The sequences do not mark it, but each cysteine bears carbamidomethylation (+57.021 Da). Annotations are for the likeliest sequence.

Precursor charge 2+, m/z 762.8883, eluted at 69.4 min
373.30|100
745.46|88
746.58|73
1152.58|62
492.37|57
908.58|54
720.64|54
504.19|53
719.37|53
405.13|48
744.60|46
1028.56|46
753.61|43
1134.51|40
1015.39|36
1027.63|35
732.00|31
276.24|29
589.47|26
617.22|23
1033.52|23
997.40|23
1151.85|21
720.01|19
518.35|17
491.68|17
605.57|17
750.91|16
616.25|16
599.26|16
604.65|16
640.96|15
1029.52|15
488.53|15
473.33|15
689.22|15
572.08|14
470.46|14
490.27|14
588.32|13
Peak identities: 373.30 is b(3)+ | 492.37 is y(4)+ | 504.19 is b(4)+ | 588.32 is y(5)-NH3+ | 589.47 is a(5)+ | 599.26 is b(5)-H2O+ | 605.57 is y(5)+ | 617.22 is b(5)+ | 640.96 is y(11)++ | 753.61 is precursor-H2O++ | 908.58 is y(8)+ | 1015.39 is b(9)-H2O+ | 1033.52 is b(9)+ | 1152.58 is y(10)+
Sequence: EDQMIDTSILPTR(+6.02)
Chance of being right: 98%
Mods: a heavy SILAC label on R13
Chemical formula: C57[13C]6H107N17O24S
Mass error: +1.5 ppm
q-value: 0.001
Protein: Mediator of RNA polymerase II transcription subunit 5 (NUT1, P53114)
Species: Saccharomyces cerevisiae
Order taken from the database: E1-D2, D6-S8, L10-R13

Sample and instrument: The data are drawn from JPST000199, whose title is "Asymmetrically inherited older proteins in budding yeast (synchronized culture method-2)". In terms of species, the sample is from Saccharomyces cerevisiae. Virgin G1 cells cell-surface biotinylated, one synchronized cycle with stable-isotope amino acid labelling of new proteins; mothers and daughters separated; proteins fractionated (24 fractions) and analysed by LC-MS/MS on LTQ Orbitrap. Recorded for this sample: run type: fraction series; material: daughter cells; time: one synchronized cell cycle from virgin G1 cells; fraction: 1. Enzyme used for proteolysis: trypsin. Instrument | LTQ Orbitrap. Fragment tolerance: 0.5 m/z.